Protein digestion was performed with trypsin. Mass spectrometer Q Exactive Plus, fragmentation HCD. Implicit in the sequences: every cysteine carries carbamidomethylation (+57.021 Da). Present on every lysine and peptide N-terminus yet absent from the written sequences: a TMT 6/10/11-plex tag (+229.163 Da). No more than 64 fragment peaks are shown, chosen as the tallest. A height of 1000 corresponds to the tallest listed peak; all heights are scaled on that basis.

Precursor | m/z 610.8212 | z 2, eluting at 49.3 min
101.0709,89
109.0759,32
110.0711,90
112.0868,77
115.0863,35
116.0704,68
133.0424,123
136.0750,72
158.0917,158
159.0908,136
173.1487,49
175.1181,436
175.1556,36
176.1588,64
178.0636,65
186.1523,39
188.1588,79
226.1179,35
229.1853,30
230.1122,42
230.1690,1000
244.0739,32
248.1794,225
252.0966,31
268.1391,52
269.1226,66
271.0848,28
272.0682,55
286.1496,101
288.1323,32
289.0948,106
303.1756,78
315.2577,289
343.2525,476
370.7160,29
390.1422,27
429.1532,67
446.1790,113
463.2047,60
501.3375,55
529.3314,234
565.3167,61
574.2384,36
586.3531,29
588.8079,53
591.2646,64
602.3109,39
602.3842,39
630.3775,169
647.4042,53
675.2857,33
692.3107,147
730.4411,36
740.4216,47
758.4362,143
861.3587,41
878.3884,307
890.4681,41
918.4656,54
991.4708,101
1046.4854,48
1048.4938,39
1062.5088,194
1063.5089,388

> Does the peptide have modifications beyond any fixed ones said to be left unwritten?
No, there is none to report.

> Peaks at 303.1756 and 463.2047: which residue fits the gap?
gap=160.0291; residue=cysteine (C) with carbamidomethylation; residue mass=160.0306

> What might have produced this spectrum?
1) LWTQCQR [near certain, 99%]

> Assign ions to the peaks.
  175.1181 y1+
  303.1756 y2+
  463.2047 y3+
  591.2646 y4+
  692.3107 y5+
  878.3884 y6+
  343.2525 b1+
  529.3314 b2+
  630.3775 b3+
  758.4362 b4+
  918.4656 b5+
  158.0917 y1-NH3+
  286.1496 y2-NH3+
  446.1790 y3-NH3+
  574.2384 y4-NH3+
  675.2857 y5-NH3+
  861.3587 y6-NH3+
  740.4216 b4-H2O+
  315.2577 a1+
  501.3375 a2+
  602.3842 a3+
  730.4411 a4+
  890.4681 a5+
  602.3109 precursor-NH3++
  230.1122 int(TQ)
  288.1323 int(WT)
  289.0948 int(QC)
  390.1422 int(TQC)
  101.0709 Q immonium
  112.0868 R-NH3 immonium
  133.0424 C(cam) immonium
  159.0908 W immonium
  230.1690 whole tag

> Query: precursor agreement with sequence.
Compared with the calculated m/z (610.8240), the error amounts to -4.6 ppm.

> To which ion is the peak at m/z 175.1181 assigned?
The signal at m/z 175.1181 corresponds to y1+, namely the last residue (R), charge 1+.

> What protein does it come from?
DNA polymerase delta catalytic subunit (Pold1, P52431), residues 1052 to 1058.